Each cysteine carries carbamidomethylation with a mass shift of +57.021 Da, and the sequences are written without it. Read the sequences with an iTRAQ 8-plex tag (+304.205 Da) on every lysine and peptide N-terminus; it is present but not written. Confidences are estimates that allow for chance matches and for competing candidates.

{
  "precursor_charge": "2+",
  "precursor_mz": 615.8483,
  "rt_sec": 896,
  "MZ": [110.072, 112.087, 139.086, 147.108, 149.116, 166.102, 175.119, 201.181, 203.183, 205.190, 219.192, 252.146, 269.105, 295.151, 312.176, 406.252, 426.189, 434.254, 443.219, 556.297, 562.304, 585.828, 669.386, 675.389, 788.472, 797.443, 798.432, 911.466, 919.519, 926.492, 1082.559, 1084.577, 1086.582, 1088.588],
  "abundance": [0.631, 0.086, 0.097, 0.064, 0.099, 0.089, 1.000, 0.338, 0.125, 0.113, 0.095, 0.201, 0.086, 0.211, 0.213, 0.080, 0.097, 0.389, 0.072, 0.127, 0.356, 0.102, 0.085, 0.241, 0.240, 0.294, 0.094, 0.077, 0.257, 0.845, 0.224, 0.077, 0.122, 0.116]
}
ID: EIQLMHR
Estimated confidence: 0.95
Modifications: only the fixed ones | Elemental formula: C46[13C]7H91N16[15N]O14S | Theoretical neutral mass: 1229.6857 Da | Precursor mass error: -3.0 ppm | Explained intensity: 54% | Cleavages seen: 5 of 6 | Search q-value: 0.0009 | Measured neutral mass: 1229.682 Da
Annotated peaks:
y1: 175.119
y2: 312.176
y3: 443.219
y4: 556.297
y6: 797.443
b1: 434.254
b3: 675.389
b4: 788.472
b5: 919.519
y2-17: 295.151
y3-17: 426.189
int MH: 269.105
immonium H: 110.072
immonium R-17: 112.087

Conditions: The sample was digested using trypsin. Acquired on Q Exactive.